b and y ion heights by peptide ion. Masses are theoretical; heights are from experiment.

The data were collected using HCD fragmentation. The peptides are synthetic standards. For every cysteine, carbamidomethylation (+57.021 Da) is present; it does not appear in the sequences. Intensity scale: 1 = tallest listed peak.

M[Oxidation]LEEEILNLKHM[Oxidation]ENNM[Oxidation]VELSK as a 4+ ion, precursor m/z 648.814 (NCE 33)
moz=1363.60 i=0.16 annotation=y11
moz=950.46 i=0.47 annotation=y8
moz=916.46 i=0.80 annotation=y15^2
moz=859.91 i=0.78 annotation=y14^2
moz=836.42 i=0.27 annotation=y7
moz=802.89 i=0.32 annotation=y13^2
moz=778.04 i=0.30 annotation=y19^3
moz=761.34 i=0.41 annotation=b6
moz=746.35 i=0.48 annotation=y12^2
moz=735.03 i=0.24 annotation=y18^3
moz=722.38 i=0.34 annotation=y6
moz=682.30 i=0.38 annotation=y11^2
moz=649.00 i=0.55 annotation=y16^3
moz=624.29 i=0.39 annotation=b15^3
moz=611.31 i=0.33 annotation=y15^3
moz=575.34 i=0.79 annotation=y5
moz=573.61 i=0.14 annotation=y14^3
moz=548.27 i=0.13 annotation=b13^3
moz=519.21 i=0.23 annotation=b4
moz=476.27 i=0.91 annotation=y4
moz=418.71 i=0.14 annotation=y7^2
moz=390.17 i=0.56 annotation=b3
moz=347.23 i=0.82 annotation=y3
moz=261.13 i=0.93 annotation=b2
moz=234.14 i=1.00 annotation=y2
moz=147.11 i=0.78 annotation=y1

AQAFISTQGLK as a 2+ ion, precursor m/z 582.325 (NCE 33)
moz=964.55 i=0.87 annotation=y9
moz=893.51 i=0.50 annotation=y8
moz=746.44 i=0.47 annotation=y7
moz=633.36 i=0.48 annotation=y6
moz=546.32 i=0.11 annotation=y5
moz=445.28 i=0.12 annotation=y4
moz=317.22 i=0.12 annotation=y3
moz=271.14 i=0.50 annotation=b3
moz=260.20 i=0.04 annotation=y2
moz=200.10 i=1.00 annotation=b2
moz=147.11 i=0.30 annotation=y1

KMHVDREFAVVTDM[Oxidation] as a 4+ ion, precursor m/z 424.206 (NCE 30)
moz=1114.55 i=0.03 annotation=b9
moz=707.37 i=0.03 annotation=b12^2
moz=656.85 i=0.23 annotation=b11^2
moz=607.31 i=0.99 annotation=b10^2
moz=557.78 i=1.00 annotation=b9^2
moz=522.26 i=0.16 annotation=b8^2
moz=496.27 i=0.02 annotation=b4
moz=448.72 i=0.02 annotation=b7^2
moz=405.21 i=0.02 annotation=b10^3
moz=397.20 i=0.05 annotation=b3
moz=382.13 i=0.03 annotation=y3
moz=372.19 i=0.04 annotation=b9^3
moz=281.08 i=0.13 annotation=y2
moz=260.14 i=0.02 annotation=b2
moz=199.10 i=0.04 annotation=b3^2
moz=166.05 i=0.68 annotation=y1

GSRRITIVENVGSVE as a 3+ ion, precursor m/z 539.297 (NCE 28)
moz=734.92 i=0.47 annotation=b14^2
moz=685.38 i=1.00 annotation=b13^2
moz=671.39 i=0.12 annotation=b6
moz=641.86 i=0.29 annotation=b12^2
moz=613.35 i=0.18 annotation=b11^2
moz=563.82 i=0.36 annotation=b10^2
moz=506.80 i=0.05 annotation=b9^2
moz=457.26 i=0.04 annotation=b4
moz=442.28 i=0.02 annotation=b8^2
moz=391.18 i=0.01 annotation=y4
moz=334.16 i=0.01 annotation=y3
moz=247.13 i=0.19 annotation=y2
moz=148.06 i=0.47 annotation=y1
moz=145.06 i=0.01 annotation=b2

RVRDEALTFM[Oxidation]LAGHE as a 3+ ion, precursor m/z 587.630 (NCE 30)
moz=820.37 i=0.06 annotation=y7
moz=807.41 i=0.23 annotation=b14^2
moz=738.89 i=1.00 annotation=b13^2
moz=710.37 i=0.75 annotation=b12^2
moz=674.86 i=0.38 annotation=b11^2
moz=673.30 i=0.08 annotation=y6
moz=618.31 i=0.37 annotation=b10^2
moz=544.80 i=0.20 annotation=b9^2
moz=526.26 i=0.12 annotation=y5
moz=471.26 i=0.12 annotation=b8^2
moz=420.74 i=0.07 annotation=b7^2
moz=413.18 i=0.18 annotation=y4
moz=342.14 i=0.39 annotation=y3
moz=328.68 i=0.15 annotation=b5^2
moz=285.12 i=0.57 annotation=y2
moz=264.16 i=0.48 annotation=b4^2
moz=148.06 i=0.47 annotation=y1

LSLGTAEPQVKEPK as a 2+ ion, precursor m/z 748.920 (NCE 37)
moz=1383.75 i=0.03 annotation=y13
moz=1296.72 i=0.06 annotation=y12
moz=1253.67 i=0.02 annotation=b12
moz=1183.63 i=0.28 annotation=y11
moz=1126.61 i=0.10 annotation=y10
moz=1025.56 i=0.22 annotation=y9
moz=954.53 i=0.17 annotation=y8
moz=897.47 i=0.01 annotation=b9
moz=825.48 i=1.00 annotation=y7
moz=728.43 i=0.04 annotation=y6
moz=692.38 i=0.03 annotation=y13^2
moz=672.36 i=0.02 annotation=b7
moz=648.86 i=0.03 annotation=y12^2
moz=600.37 i=0.16 annotation=y5
moz=592.32 i=0.06 annotation=y11^2
moz=563.81 i=0.02 annotation=y10^2
moz=501.30 i=0.33 annotation=y4
moz=477.77 i=0.02 annotation=y8^2
moz=413.25 i=0.16 annotation=y7^2
moz=373.21 i=0.08 annotation=y3
moz=371.23 i=0.03 annotation=b4
moz=244.17 i=0.93 annotation=y2
moz=201.12 i=0.55 annotation=b2
moz=147.11 i=0.14 annotation=y1

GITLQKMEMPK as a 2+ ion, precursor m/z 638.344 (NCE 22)
moz=1129.57 i=0.12 annotation=b10
moz=1105.57 i=0.20 annotation=y9
moz=1032.52 i=0.63 annotation=b9
moz=1004.53 i=0.14 annotation=y8
moz=901.48 i=0.16 annotation=b8
moz=891.44 i=0.30 annotation=y7
moz=763.38 i=0.26 annotation=y6
moz=635.29 i=0.18 annotation=y5
moz=609.83 i=0.10 annotation=y10^2
moz=553.29 i=1.00 annotation=y9^2
moz=513.30 i=0.10 annotation=b5
moz=504.25 i=0.11 annotation=y4
moz=502.77 i=0.21 annotation=y8^2
moz=385.24 i=0.11 annotation=b4
moz=375.21 i=0.31 annotation=y3
moz=272.16 i=0.26 annotation=b3
moz=244.17 i=0.68 annotation=y2
moz=147.11 i=0.16 annotation=y1

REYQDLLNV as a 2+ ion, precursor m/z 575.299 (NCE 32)
moz=1032.51 i=0.11 annotation=b8
moz=918.47 i=0.49 annotation=b7
moz=805.38 i=0.75 annotation=b6
moz=692.30 i=1.00 annotation=b5
moz=577.27 i=0.06 annotation=b4
moz=449.21 i=0.03 annotation=b3
moz=346.65 i=0.06 annotation=b5^2
moz=289.14 i=0.04 annotation=b4^2
moz=286.15 i=0.04 annotation=b2
moz=232.13 i=0.22 annotation=y2
moz=118.09 i=0.08 annotation=y1

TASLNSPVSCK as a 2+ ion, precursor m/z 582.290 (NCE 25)
moz=1062.52 i=0.02 annotation=y10
moz=1017.47 i=0.01 annotation=b10
moz=991.49 i=0.95 annotation=y9
moz=904.46 i=0.27 annotation=y8
moz=857.44 i=0.01 annotation=b9
moz=791.37 i=1.00 annotation=y7
moz=770.40 i=0.04 annotation=b8
moz=677.33 i=0.54 annotation=y6
moz=590.30 i=0.67 annotation=y5
moz=574.28 i=0.14 annotation=b6
moz=531.77 i=0.08 annotation=y10^2
moz=496.25 i=0.34 annotation=y9^2
moz=493.24 i=0.03 annotation=y4
moz=487.25 i=0.26 annotation=b5
moz=452.73 i=0.04 annotation=y8^2
moz=396.19 i=0.05 annotation=y7^2
moz=394.18 i=0.32 annotation=y3
moz=373.21 i=0.07 annotation=b4
moz=339.17 i=0.01 annotation=y6^2
moz=307.14 i=0.11 annotation=y2
moz=295.65 i=0.01 annotation=y5^2
moz=260.12 i=0.34 annotation=b3
moz=173.09 i=0.70 annotation=b2
moz=147.11 i=0.06 annotation=y1

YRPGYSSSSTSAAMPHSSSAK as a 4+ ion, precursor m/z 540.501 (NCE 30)
moz=1073.50 i=0.08 annotation=y11
moz=986.47 i=0.13 annotation=y10
moz=985.44 i=0.08 annotation=b9
moz=915.44 i=0.18 annotation=y9
moz=898.41 i=0.08 annotation=b8
moz=844.40 i=0.22 annotation=y8
moz=811.37 i=0.16 annotation=b7
moz=724.34 i=0.32 annotation=b6
moz=718.33 i=0.09 annotation=y15^2
moz=713.36 i=1.00 annotation=y7
moz=674.81 i=0.13 annotation=y14^2
moz=637.31 i=0.39 annotation=b5
moz=631.30 i=0.21 annotation=y13^2
moz=616.30 i=0.09 annotation=y6
moz=587.78 i=0.26 annotation=y12^2
moz=537.26 i=0.45 annotation=y11^2
moz=493.74 i=0.26 annotation=y10^2
moz=479.25 i=0.19 annotation=y5
moz=474.25 i=0.09 annotation=b4
moz=458.22 i=0.18 annotation=y9^2
moz=449.71 i=0.06 annotation=b8^2
moz=422.70 i=0.12 annotation=y8^2
moz=406.19 i=0.13 annotation=b7^2
moz=362.67 i=0.27 annotation=b6^2
moz=357.18 i=0.39 annotation=y7^2
moz=320.17 i=0.19 annotation=b2
moz=319.16 i=0.08 annotation=b5^2
moz=308.66 i=0.05 annotation=y6^2
moz=147.11 i=0.17 annotation=y1

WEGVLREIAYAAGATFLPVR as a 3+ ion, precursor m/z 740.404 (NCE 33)
moz=1487.76 i=0.01 annotation=b14
moz=1416.73 i=0.05 annotation=b13
moz=1359.71 i=0.07 annotation=b12
moz=1349.76 i=0.02 annotation=y13
moz=1288.67 i=0.11 annotation=b11
moz=1236.67 i=0.02 annotation=y12
moz=1217.63 i=0.14 annotation=b10
moz=1165.64 i=0.08 annotation=y11
moz=1054.57 i=0.42 annotation=b9
moz=1017.06 i=0.12 annotation=y19^2
moz=1002.57 i=0.21 annotation=y10
moz=983.53 i=0.10 annotation=b8
moz=952.54 i=0.35 annotation=y18^2
moz=931.54 i=0.53 annotation=y9
moz=874.50 i=0.10 annotation=y16^2
moz=870.45 i=0.09 annotation=b7
moz=860.50 i=1.00 annotation=y8
moz=803.48 i=0.26 annotation=y7
moz=741.40 i=0.02 annotation=b6
moz=732.44 i=0.56 annotation=y6
moz=708.87 i=0.02 annotation=b13^2
moz=680.36 i=0.01 annotation=b12^2
moz=675.38 i=0.03 annotation=y13^2
moz=644.84 i=0.06 annotation=b11^2
moz=631.39 i=0.47 annotation=y5
moz=609.32 i=0.06 annotation=b10^2
moz=585.30 i=0.01 annotation=b5
moz=527.79 i=0.09 annotation=b9^2
moz=492.27 i=0.04 annotation=b8^2
moz=484.32 i=0.34 annotation=y4
moz=435.73 i=0.03 annotation=b7^2
moz=373.15 i=0.05 annotation=b3
moz=371.24 i=0.42 annotation=y3
moz=316.13 i=0.14 annotation=b2
moz=274.19 i=0.01 annotation=y2
moz=175.12 i=0.14 annotation=y1

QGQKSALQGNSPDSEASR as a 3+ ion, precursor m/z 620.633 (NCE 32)
moz=1147.50 i=0.03 annotation=y11
moz=1099.55 i=0.03 annotation=b11
moz=1019.44 i=0.25 annotation=y10
moz=1012.52 i=0.02 annotation=b10
moz=962.42 i=0.10 annotation=y9
moz=898.47 i=0.03 annotation=b9
moz=866.42 i=0.03 annotation=y17^2
moz=848.37 i=0.26 annotation=y8
moz=841.45 i=0.04 annotation=b8
moz=837.91 i=0.01 annotation=y16^2
moz=773.88 i=0.02 annotation=y15^2
moz=761.34 i=1.00 annotation=y7
moz=713.39 i=0.11 annotation=b7
moz=664.29 i=0.20 annotation=y6
moz=630.79 i=0.02 annotation=y12^2
moz=600.31 i=0.05 annotation=b6
moz=574.25 i=0.02 annotation=y11^2
moz=550.28 i=0.13 annotation=b11^2
moz=549.26 i=0.25 annotation=y5
moz=506.76 i=0.04 annotation=b10^2
moz=462.23 i=0.07 annotation=y4
moz=449.74 i=0.01 annotation=b9^2
moz=442.24 i=0.02 annotation=b4
moz=424.69 i=0.16 annotation=y8^2
moz=421.23 i=0.03 annotation=b8^2
moz=381.17 i=0.50 annotation=y7^2
moz=357.20 i=0.02 annotation=b7^2
moz=333.19 i=0.09 annotation=y3
moz=314.15 i=0.04 annotation=b3
moz=300.66 i=0.01 annotation=b6^2
moz=262.15 i=0.03 annotation=y2
moz=186.09 i=0.03 annotation=b2
moz=175.12 i=0.03 annotation=y1